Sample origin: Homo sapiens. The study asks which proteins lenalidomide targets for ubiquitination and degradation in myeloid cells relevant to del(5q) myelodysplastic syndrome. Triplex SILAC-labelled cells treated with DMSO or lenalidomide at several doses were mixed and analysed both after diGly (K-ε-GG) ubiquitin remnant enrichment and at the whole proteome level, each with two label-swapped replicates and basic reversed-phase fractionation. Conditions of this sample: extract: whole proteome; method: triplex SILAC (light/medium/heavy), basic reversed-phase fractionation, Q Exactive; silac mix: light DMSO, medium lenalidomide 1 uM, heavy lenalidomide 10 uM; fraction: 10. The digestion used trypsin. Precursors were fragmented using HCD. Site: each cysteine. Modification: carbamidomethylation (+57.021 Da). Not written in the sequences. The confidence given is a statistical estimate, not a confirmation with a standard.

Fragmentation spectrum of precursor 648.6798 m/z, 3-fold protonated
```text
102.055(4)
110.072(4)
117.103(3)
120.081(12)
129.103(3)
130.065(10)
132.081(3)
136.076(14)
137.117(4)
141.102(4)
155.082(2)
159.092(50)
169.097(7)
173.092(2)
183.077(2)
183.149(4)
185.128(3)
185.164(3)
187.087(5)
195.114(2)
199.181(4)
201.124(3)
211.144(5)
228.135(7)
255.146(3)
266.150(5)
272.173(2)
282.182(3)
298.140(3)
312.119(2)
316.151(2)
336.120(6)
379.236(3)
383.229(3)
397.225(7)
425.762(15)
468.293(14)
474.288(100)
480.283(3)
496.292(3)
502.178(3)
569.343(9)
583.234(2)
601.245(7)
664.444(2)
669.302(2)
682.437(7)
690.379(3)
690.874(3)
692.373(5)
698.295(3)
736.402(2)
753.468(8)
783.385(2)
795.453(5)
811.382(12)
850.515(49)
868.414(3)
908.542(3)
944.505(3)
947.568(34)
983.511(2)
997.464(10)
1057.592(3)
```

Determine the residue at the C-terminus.
That is arginine (R).

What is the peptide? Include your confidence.
VQEDEPLWPPALTPVPR (almost certain)

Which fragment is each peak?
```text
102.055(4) E immonium
110.072(4) ?
117.103(3) ?
120.081(12) ?
129.103(3) ?
130.065(10) ?
132.081(3) ?
136.076(14) ?
137.117(4) ?
141.102(4) internal PA-CO
155.082(2) ?
159.092(50) W immonium
169.097(7) internal PA
173.092(2) ?
183.077(2) ?
183.149(4) internal PL-CO
185.128(3) internal AL
185.164(3) ?
187.087(5) ?
195.114(2) internal PP
199.181(4) ?
201.124(3) ?
211.144(5) internal PL
228.135(7) b2
255.146(3) y2-NH3
266.150(5) internal PPA
272.173(2) y2
282.182(3) internal PAL
298.140(3) ?
312.119(2) ?
316.151(2) ?
336.120(6) ?
379.236(3) internal PPAL
383.229(3) internal PALT
397.225(7) internal PLW
425.762(15) y8^2
468.293(14) y4
474.288(100) y9^2
480.283(3) internal PPALT
496.292(3) ?
502.178(3) internal QEDE
569.343(9) y5
583.234(2) b5-H2O
601.245(7) b5
664.444(2) ?
669.302(2) ?
682.437(7) ?
690.379(3) ?
690.874(3) ?
692.373(5) ?
698.295(3) b6
736.402(2) ?
753.468(8) y7
783.385(2) a7
795.453(5) ?
811.382(12) b7
850.515(49) y8
868.414(3) ?
908.542(3) ?
944.505(3) ?
947.568(34) y9
983.511(2) ?
997.464(10) b8
1057.592(3) ?
```

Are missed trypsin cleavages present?
Zero.

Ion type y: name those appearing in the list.
y2, y4, y5, y7, y8 and y9.